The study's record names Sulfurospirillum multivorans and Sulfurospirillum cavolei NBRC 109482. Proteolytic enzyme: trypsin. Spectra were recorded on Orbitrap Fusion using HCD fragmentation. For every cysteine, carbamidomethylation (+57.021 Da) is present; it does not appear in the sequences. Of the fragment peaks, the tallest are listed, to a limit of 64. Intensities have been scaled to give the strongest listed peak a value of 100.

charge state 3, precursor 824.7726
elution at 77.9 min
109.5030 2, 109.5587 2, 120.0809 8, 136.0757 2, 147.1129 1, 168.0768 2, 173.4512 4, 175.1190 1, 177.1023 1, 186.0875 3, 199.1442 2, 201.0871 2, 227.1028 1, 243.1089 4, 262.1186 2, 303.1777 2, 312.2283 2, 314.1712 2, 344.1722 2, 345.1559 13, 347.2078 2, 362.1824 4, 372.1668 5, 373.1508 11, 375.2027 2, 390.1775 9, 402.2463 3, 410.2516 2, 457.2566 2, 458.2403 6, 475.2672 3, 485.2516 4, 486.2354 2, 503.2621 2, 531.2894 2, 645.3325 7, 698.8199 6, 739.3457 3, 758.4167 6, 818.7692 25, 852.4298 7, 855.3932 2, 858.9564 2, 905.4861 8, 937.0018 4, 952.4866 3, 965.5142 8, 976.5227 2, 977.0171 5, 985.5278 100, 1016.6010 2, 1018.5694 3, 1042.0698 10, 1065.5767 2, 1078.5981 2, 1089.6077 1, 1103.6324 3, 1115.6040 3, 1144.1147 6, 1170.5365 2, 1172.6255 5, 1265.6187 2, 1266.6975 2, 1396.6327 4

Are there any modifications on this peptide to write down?
Modifications to report: none.

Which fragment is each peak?
y1 175.1190, y3 303.1777, y4 402.2463, y5 531.2894, y6 645.3325, y7 758.4167, y8 905.4861, y9 1018.5694, y10 1089.6077, y16 2+ 858.9564, y18 2+ 937.0018, y19 2+ 985.5278, y20 2+ 1042.0698, y21 2+ 1115.6040, y22 2+ 1144.1147, y23 2+ 1172.6255, b2 186.0875, b3 243.1089, b4 390.1775, b5 503.2621, y19-H2O 2+ 976.5227, y19-NH3 2+ 977.0171, b2-H2O 168.0768, b4-H2O 372.1668, b4-NH3 373.1508, b5-H2O 485.2516, b5-NH3 486.2354, b13-NH3 1265.6187, a4 362.1824, a5 475.2672, parent-H2O 3+ 818.7692, internal GGF 262.1186, internal FLN 375.2027, internal PGVR 410.2516, imm(F) 120.0809

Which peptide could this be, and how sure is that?
QGGFIPGVRPGESTALFLNEVAGR
Estimated probability: 99%